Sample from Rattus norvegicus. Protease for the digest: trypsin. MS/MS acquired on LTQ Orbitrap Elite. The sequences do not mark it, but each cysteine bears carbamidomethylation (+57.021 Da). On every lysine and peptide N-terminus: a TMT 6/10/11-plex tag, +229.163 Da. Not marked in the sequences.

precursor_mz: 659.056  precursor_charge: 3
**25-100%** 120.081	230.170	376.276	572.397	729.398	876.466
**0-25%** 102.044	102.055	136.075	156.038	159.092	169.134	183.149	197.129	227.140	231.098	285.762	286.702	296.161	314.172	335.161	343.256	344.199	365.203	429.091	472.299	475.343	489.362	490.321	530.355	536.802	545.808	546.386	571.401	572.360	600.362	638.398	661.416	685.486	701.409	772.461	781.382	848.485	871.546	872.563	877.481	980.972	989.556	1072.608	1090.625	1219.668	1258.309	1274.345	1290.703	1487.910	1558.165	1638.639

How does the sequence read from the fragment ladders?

The neutral mass of the precursor (m/z 659.056, 3+) is 1974.146 Da.

Series: y; read from: C-terminus; start: water plus a proton (19.018):
y1 376.276: +357.258 = K(+229.16)
y2 475.343: +99.067 = V
y3 572.397: +97.054 = P
y4 685.486: +113.089 = L/I
Delta mass, final y ion to intact peptide (MH+): 1289.67 = a gap that this step does not resolve

From a start of one proton (1.007), the b ions read from the N-terminal end:
b1 343.256: +342.249 = L/I with the terminal +229.16
b2 472.299: +129.043 = E
b3 600.362: +128.063 = Q
b4 729.398: +129.036 = E
b5 876.466: +147.068 = F
b6 989.556: +113.090 = L/I

The complement of y 685.486 lies 301.12 from b 989.556: a gap that may be D + W (this step gives no order)

Together the steps give LEQEFL{301.12}LPVK, with each open stretch written as its mass. I and L are not distinguished.

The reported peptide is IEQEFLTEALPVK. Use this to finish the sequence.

301.12: TEA, 301.127 by calculation
The whole peptide comes to 1974.144 Da, against 1974.146 measured.

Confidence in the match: 0.99
Identified fragments: y3 (572.397); b4 (729.398); immonium F (120.081); b5 (876.466); y1 (376.276); tag ion (230.170); b6 (989.556); y2 (475.343); y3 2+ (286.702); int EAL-H2O (296.161); immonium E (102.055); b3 (600.362); b1 (343.256); int PV-CO (169.134); b2 (472.299); int TE (231.098); b9 (1290.703); int PV (197.129); y4 (685.486); b7-H2O (1072.608); a4 (701.409); a3 (572.360); int EAL (314.172)